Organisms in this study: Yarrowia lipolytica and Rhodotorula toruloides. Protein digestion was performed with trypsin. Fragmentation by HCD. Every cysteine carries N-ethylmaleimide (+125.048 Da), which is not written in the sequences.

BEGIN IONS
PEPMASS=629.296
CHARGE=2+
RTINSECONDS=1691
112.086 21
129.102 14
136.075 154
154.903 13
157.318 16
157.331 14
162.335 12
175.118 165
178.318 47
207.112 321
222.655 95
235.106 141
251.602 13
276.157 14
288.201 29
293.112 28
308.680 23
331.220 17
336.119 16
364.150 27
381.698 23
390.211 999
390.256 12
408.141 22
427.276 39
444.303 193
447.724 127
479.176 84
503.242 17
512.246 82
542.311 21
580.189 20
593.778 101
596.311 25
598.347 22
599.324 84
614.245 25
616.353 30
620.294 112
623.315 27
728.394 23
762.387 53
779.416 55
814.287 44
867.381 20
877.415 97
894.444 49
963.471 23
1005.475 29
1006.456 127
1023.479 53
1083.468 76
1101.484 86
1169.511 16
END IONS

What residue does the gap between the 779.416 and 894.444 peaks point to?
Gap 115.028: aspartate (D), residue mass 115.027.

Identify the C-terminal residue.
Arginine, symbol R.

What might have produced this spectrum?
1) AYEDYGDIRR - 0.99

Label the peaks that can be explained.
175.118 y1, 331.220 y2, 444.303 y3, 616.353 y5, 308.680 y5^2, 779.416 y6, 390.211 y6^2, 894.444 y7, 447.724 y7^2, 1023.479 y8, 512.246 y8^2, 593.778 y9^2, 235.106 b2, 364.150 b3, 479.176 b4, 814.287 b7, 1083.468 b9, 427.276 y3-17, 598.347 y5-18, 599.324 y5-17, 762.387 y6-17, 381.698 y6-17^2, 877.415 y7-17, 1005.475 y8-18, 1006.456 y8-17, 503.242 y8-18^2, 1169.511 y9-17, 207.112 a2, 620.294 precursor-18^2, 293.112 YE internal, 336.119 DYG internal, 408.141 YED internal, 112.086 R-17 immonium, 136.075 Y immonium

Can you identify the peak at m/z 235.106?
The peak at m/z 235.106 is b2: the first 2 residues (AY), charge 1+.

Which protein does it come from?
BY PROTMAP: gi|472580781|gb|EMS18554.1| chitin synthase activator [Rhodosporidium toruloides NP11] gi|647399817|emb|CDR44785.1| RHTO0S10e00474g1_1 [Rhodosporidium toruloides] (FGENESH: predicted gene_2.152, A0A0K3C8Z2, Rhodotorula toruloides), residues 371 to 380; the same sequence is also encoded elsewhere (other genes: 3).